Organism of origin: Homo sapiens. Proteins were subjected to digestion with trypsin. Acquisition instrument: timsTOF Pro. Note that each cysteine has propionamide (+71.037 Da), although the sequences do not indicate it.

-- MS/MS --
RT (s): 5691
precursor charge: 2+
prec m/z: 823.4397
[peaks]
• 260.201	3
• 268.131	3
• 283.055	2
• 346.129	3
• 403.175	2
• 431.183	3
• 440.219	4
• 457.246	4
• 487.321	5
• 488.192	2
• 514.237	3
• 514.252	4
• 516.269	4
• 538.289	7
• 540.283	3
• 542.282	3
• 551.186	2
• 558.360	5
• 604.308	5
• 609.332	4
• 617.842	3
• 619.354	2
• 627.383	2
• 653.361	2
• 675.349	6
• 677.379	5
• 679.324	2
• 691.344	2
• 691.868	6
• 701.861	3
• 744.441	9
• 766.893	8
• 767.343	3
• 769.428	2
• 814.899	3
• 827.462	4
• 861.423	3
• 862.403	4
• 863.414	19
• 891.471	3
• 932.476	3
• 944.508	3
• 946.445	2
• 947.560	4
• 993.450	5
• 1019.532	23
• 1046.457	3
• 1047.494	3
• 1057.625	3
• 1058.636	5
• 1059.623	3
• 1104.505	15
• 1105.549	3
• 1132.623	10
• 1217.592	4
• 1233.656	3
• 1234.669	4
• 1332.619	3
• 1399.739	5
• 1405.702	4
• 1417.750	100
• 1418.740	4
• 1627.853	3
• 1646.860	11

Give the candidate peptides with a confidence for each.
IDPSTLQM(+15.99)WANILK - 0.99

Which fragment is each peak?
| m/z | ion |
|---|---|
| 260.201 | y2 |
| 487.321 | y4 |
| 514.252 | b5 |
| 558.360 | y5 |
| 609.332 | b6-H2O |
| 744.441 | y6 |
| 766.893 | y13++ |
| 891.471 | y7 |
| 1019.532 | y8 |
| 1132.623 | y9 |
| 1233.656 | y10 |
| 1234.669 | y10 M+1 |
| 1399.739 | y12-H2O |
| 1417.750 | y12 |
Likely interfering peptide: IDSDLGDAWAFFYK, 2+, precursor 824.39. Ions: y3 457.246, y5 675.349, y8 1047.494, y10 1217.592, y11 1332.619